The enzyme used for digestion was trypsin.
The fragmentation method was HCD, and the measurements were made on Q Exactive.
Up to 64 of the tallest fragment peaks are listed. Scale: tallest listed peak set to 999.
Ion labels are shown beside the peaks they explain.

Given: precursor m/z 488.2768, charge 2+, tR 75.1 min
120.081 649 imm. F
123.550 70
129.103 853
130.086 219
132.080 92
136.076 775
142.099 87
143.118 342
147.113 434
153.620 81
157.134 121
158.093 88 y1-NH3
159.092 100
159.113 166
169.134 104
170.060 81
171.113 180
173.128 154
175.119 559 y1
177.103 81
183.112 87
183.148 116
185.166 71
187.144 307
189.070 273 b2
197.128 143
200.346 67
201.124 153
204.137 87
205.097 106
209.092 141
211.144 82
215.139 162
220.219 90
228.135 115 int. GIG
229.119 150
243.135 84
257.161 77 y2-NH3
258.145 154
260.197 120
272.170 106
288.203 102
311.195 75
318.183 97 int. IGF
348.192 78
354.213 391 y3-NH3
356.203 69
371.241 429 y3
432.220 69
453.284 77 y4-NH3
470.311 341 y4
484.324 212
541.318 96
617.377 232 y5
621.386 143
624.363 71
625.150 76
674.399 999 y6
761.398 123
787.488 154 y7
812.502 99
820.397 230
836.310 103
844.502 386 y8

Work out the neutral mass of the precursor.
The neutral mass is 974.539 Da, from (m/z − 1.00728) × 2.

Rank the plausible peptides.
MGIGFVPVR
Match probability: 0.99